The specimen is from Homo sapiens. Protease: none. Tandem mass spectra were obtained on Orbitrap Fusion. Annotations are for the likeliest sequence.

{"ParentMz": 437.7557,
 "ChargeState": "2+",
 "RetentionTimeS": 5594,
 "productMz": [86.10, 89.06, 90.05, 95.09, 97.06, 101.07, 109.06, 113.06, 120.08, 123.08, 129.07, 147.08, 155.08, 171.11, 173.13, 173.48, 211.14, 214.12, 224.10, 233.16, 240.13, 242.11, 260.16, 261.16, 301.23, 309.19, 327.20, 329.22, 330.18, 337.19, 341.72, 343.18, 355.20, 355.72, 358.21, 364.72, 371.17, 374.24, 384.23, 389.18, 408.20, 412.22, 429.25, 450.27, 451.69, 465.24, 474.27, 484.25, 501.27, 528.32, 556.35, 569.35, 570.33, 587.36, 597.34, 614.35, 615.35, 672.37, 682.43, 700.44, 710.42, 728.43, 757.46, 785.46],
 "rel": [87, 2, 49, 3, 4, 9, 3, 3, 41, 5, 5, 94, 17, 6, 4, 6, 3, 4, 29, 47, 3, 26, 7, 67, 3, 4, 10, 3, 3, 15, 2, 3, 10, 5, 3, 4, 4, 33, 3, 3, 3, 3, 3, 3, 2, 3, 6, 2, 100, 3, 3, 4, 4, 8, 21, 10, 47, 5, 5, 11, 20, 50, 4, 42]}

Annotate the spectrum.
90.05 → y1
147.08 → y2
260.16 → y3
501.27 → y6
614.35 → y7
261.16 → b2
374.24 → b3
528.32 → b5
615.35 → b6
728.43 → b7
785.46 → b8
129.07 → y2-H2O
597.34 → b6-H2O
710.42 → b7-H2O
233.16 → a2
587.36 → a6
700.44 → a7
757.46 → a8
155.08 → PG internal
171.11 → LG internal
211.14 → LP internal
224.10 → PGS-H2O internal
242.11 → PGS internal
355.20 → LPGS internal
412.22 → PGSLG internal
86.10 → imm. L/I
120.08 → imm. F

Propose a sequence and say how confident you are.
FLLPGSLGA (prob. 99%)

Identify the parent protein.
IgG receptor FcRn large subunit p51 (FCGRT, P55899), residues 16 to 24.

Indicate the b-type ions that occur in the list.
b2, b3, b5, b6, b7 and b8.

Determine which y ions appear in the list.
y1, y2, y3, y6 and y7.

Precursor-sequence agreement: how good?
A theoretical m/z of 437.7553 puts the error at +1.0 ppm.